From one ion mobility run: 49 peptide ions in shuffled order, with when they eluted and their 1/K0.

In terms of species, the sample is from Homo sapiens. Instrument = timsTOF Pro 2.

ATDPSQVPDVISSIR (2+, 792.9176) RT 71.0 min; 1/K0 = 1.078
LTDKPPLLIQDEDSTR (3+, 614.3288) RT 58.8 min; 1/K0 = 0.865
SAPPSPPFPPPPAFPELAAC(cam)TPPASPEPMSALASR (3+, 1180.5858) RT 98.5 min; 1/K0 = 1.183
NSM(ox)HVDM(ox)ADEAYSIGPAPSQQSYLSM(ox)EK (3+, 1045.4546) RT 59.4 min; 1/K0 = 1.055
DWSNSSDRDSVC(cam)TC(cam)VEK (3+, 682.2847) RT 44.4 min; 1/K0 = 0.885
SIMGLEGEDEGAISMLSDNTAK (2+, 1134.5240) RT 84.2 min; 1/K0 = 1.259
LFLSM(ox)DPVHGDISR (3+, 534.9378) RT 60.6 min; 1/K0 = 0.865
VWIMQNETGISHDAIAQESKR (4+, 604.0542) RT 59.9 min; 1/K0 = 0.912
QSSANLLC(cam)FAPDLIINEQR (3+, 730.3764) RT 95.2 min; 1/K0 = 0.987
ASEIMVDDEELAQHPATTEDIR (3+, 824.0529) RT 63.7 min; 1/K0 = 1.048
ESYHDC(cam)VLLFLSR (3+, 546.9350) RT 78.3 min; 1/K0 = 0.845
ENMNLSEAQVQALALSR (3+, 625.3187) RT 75.3 min; 1/K0 = 0.945
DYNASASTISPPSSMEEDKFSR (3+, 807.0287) RT 60.2 min; 1/K0 = 0.954
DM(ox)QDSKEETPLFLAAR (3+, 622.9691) RT 63.0 min; 1/K0 = 0.938
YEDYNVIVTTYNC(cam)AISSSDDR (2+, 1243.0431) RT 80.9 min; 1/K0 = 1.304
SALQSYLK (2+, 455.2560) RT 50.5 min; 1/K0 = 0.836
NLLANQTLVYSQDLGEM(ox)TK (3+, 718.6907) RT 74.0 min; 1/K0 = 0.996
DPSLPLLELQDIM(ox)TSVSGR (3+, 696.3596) RT 99.8 min; 1/K0 = 0.940
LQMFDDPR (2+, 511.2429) RT 54.6 min; 1/K0 = 0.872
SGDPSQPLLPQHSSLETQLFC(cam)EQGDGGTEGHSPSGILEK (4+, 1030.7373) RT 76.9 min; 1/K0 = 1.058
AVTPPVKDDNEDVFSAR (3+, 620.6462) RT 54.9 min; 1/K0 = 0.926
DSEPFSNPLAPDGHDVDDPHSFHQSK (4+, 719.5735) RT 59.5 min; 1/K0 = 0.978
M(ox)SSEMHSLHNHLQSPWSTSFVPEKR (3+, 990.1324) RT 56.1 min; 1/K0 = 1.137
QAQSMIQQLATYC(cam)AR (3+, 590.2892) RT 70.4 min; 1/K0 = 0.878
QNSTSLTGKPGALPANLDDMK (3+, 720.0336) RT 60.6 min; 1/K0 = 0.929
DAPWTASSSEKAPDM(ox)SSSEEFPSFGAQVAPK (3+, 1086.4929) RT 74.6 min; 1/K0 = 1.094
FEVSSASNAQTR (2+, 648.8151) RT 35.4 min; 1/K0 = 0.963
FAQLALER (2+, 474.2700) RT 55.7 min; 1/K0 = 0.846
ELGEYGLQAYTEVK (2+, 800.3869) RT 68.8 min; 1/K0 = 1.103
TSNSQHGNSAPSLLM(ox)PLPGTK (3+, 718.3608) RT 57.5 min; 1/K0 = 0.924
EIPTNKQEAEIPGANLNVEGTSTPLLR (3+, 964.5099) RT 75.4 min; 1/K0 = 1.043
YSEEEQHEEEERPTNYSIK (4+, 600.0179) RT 37.3 min; 1/K0 = 0.908
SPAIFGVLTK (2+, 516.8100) RT 72.0 min; 1/K0 = 0.882
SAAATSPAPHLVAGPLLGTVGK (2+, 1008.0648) RT 70.1 min; 1/K0 = 1.239
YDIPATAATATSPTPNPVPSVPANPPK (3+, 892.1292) RT 71.7 min; 1/K0 = 1.034
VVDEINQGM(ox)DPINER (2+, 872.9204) RT 52.7 min; 1/K0 = 1.083
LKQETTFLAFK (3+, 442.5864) RT 58.6 min; 1/K0 = 0.805
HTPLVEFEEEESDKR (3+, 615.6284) RT 49.2 min; 1/K0 = 0.939
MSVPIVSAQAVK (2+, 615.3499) RT 62.5 min; 1/K0 = 0.953
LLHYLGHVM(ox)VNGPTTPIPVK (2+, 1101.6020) RT 65.1 min; 1/K0 = 1.302
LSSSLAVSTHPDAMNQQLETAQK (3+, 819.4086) RT 57.9 min; 1/K0 = 0.992
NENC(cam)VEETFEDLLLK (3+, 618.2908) RT 96.7 min; 1/K0 = 0.908
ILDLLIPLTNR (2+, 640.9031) RT 93.3 min; 1/K0 = 0.972
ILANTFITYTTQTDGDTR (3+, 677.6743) RT 74.0 min; 1/K0 = 0.953
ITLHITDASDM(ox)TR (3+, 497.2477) RT 49.5 min; 1/K0 = 0.812
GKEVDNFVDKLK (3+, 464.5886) RT 47.8 min; 1/K0 = 0.808
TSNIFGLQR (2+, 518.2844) RT 57.3 min; 1/K0 = 0.867
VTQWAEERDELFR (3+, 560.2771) RT 60.6 min; 1/K0 = 0.869
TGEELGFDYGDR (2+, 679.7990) RT 58.6 min; 1/K0 = 0.983